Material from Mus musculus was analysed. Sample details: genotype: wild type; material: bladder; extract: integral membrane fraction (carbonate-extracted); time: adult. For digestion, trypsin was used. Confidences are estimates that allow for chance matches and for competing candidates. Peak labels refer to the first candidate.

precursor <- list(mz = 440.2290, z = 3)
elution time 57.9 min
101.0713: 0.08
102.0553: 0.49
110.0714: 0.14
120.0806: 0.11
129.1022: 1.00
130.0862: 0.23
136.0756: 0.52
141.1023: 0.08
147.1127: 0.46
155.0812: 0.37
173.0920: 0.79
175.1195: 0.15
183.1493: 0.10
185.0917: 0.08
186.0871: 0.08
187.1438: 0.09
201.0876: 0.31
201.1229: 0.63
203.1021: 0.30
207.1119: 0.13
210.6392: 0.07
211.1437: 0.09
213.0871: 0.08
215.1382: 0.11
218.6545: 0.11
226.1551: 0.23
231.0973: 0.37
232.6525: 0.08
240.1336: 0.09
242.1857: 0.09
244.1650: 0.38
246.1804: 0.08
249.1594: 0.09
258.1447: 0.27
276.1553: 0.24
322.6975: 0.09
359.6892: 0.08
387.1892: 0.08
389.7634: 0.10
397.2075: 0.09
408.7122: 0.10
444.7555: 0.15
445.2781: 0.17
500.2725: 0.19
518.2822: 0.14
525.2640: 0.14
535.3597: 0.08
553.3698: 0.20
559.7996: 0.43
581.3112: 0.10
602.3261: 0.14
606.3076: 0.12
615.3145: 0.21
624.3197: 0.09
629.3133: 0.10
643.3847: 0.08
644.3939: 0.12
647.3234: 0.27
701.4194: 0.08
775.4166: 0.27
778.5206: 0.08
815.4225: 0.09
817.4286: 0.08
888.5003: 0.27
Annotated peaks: 147.1127 = y1 +K, 276.1553 = y2 +Q(deam), 203.1021 = y3^2+ +E, 518.2822 = y4 +L, 647.3234 = y5 +E, 775.4166 = y6 +K, 888.5003 = y7 +L, 444.7555 = y7^2+, 559.7996 = y9^2+ +TE, 624.3197 = y10^2+ +E, 201.0876 = b2 +AE, 129.1022 = y1-18, 130.0862 = y1-17, 258.1447 = y2-18, 387.1892 = y3-18, 500.2725 = y4-18, 629.3133 = y5-18, 615.3145 = y10-18^2+, 173.0920 = a2, 102.0553 = imm. E
Peptide: AETELKELEQ(deam)K, 99%
Modifications: deamidation on Q10; Calculated mass: 1317.6664 Da; Error: -0.9 ppm; Backbone bonds with an ion: 9 of 10; Protein: Myosin-11 (Myh11, O08638)